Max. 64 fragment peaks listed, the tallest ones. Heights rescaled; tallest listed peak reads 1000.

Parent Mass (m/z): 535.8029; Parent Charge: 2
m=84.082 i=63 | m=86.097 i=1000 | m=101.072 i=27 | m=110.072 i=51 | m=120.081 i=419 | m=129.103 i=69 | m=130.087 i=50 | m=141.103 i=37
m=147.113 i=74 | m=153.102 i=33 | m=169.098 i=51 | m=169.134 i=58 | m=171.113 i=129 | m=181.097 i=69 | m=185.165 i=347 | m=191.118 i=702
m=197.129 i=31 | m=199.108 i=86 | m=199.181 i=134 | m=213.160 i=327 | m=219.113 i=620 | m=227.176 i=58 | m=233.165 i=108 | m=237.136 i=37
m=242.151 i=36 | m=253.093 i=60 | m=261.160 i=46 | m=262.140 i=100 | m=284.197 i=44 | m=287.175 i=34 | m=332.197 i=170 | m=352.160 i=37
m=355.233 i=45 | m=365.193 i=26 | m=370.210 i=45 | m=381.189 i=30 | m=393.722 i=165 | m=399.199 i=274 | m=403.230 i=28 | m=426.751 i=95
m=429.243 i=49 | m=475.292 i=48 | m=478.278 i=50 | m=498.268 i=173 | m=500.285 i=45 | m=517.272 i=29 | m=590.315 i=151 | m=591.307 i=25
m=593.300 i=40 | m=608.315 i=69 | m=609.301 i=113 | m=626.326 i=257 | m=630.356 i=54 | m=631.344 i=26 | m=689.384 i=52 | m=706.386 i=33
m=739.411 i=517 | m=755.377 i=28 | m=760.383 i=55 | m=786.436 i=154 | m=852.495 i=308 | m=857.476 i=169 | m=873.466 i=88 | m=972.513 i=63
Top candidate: AFIIQVHDK - high
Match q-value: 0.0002 | Protein: Enhanced serine sensitivity protein SseB (GPY51_20730, A0A6L9JTP6) | Position in protein: 49-57 | Neutral mass: 1069.591 Da | Residues whose order the peaks leave open: none
Fragment matches: 86.097 is L/I immonium, 191.118 is a2, 219.113 is b2, 739.411 is y6, 120.081 is F immonium, 852.495 is y7, 399.199 is y3, 626.326 is y5, 498.268 is y4, 332.197 is b3, 199.181 is internal II-CO, 609.301 is y5-NH3, 233.165 is internal FI-CO, 262.140 is y2, 426.751 is y7++, 147.113 is y1, 608.315 is y5-H2O, 129.103 is y1-H2O, 84.082 is K-NH3 immonium, 253.093 is internal HD, 227.176 is internal II, 110.072 is H immonium, 478.278 is internal IQVH, 130.087 is y1-NH3, 261.160 is internal FI, 355.233 is internal IIQ, 500.285 is y8++, 370.210 is y6++, 237.136 is internal VH, 352.160 is internal VHD, 242.151 is internal IQ, 381.189 is y3-H2O, 101.072 is Q immonium, 365.193 is internal QVH
Another precursor seems to contribute: IVAPVDGTIGK (2+, m/z 535.32): 213.160 is b2, 284.197 is b3, 475.292 is y5, 590.315 is y6, 689.384 is y7, 786.436 is y8, 857.476 is y9

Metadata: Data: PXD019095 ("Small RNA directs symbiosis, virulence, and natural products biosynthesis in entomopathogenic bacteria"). The origin of the sample is Photorhabdus laumondii. The proteins had been digested by trypsin. Measured on Q Exactive.